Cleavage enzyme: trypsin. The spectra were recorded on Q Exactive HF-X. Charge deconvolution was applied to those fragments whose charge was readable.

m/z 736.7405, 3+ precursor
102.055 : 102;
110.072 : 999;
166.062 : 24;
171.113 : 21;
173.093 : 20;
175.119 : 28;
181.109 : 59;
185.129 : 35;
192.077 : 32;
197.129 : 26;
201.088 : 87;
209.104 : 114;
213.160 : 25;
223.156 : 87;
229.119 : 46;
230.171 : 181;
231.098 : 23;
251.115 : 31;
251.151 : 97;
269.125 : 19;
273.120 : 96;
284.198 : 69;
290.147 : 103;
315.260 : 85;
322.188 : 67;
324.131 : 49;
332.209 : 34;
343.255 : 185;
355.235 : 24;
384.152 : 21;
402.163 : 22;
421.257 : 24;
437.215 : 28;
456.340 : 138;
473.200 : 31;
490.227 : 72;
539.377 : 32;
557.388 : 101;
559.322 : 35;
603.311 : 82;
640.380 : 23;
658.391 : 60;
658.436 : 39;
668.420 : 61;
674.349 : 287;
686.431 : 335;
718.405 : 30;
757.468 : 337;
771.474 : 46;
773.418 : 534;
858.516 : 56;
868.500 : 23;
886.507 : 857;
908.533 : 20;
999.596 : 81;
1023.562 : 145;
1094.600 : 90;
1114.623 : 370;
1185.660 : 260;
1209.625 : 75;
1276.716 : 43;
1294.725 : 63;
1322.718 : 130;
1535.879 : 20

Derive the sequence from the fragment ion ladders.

The uncharged mass of the precursor at m/z 736.7405 (3+) is 2207.200 Da.

y series, C-terminal residue first, counted from water plus a proton (19.018):
y2 290.147: +271.129 = possibly D + R
y4 490.227: +200.080 = possibly A + E
y5 603.311: +113.084 = L/I
y6 674.349: +71.038 = A
y7 773.418: +99.069 = V
y9 1023.562: +250.144 = possibly H + L/I
y10 1094.600: +71.038 = A
y11 1209.625: +115.025 = D
Last y -> MH+ (whole peptide): 998.58 = an unassigned stretch

From the N-terminus, the b series, with one proton (1.007) as its origin:
b1 343.255: +342.248 = L/I with the terminal +229.16
b2 456.340: +113.085 = L/I
b3 557.388: +101.048 = T
b4 686.431: +129.043 = E
b5 757.468: +71.037 = A
b6 886.507: +129.039 = E
b7 999.596: +113.089 = L/I
b8 1114.623: +115.027 = D
b9 1185.660: +71.037 = A
b10 1322.718: +137.058 = H

Joining the ladders at b 1322.718 and y 773.418: 113.08 = L/I

These singly charged ions give only part of the sequence: [TMT6plex]-LLTEAELDAHLVAL{200.080}{271.129}. Each L may be isoleucine.

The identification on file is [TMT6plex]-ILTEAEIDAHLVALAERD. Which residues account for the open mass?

200.080: AE, 200.080 by calculation
271.129: RD, 271.128 by calculation
Total: 2207.200 Da calculated, 2207.200 Da from the precursor.

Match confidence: 0.99
Fragment ions: y2 290.147, y4 490.227, y5 603.311, y6 674.349, y7 773.418, y9 1023.562, y10 1094.600, y11 1209.625, b1 343.255, b2 456.340, b3 557.388, b4 686.431, b5 757.468, b6 886.507, b7 999.596, b8 1114.623, b9 1185.660, b10 1322.718, b11++ 718.405, y2-NH3 273.120, y3-NH3 402.163, y4-NH3 473.200, b3-H2O 539.377, b4-H2O 668.420, b6-H2O 868.500, a1 315.260, a4 658.436, a6 858.516, a10 1294.725, internal VA 171.113, internal EA-CO 173.093, internal AH-CO 181.109, internal AL 185.129, internal EA 201.088, internal AH 209.104, internal LV 213.160, internal HL-CO 223.156, internal ID 229.119, internal TE 231.098, internal HL 251.151, internal LVA 284.198, internal AHL 322.188, internal DAH 324.131, internal VALA 355.235, internal AHLV 421.257, internal IDAH 437.215, immonium E 102.055, immonium H 110.072, whole tag 230.171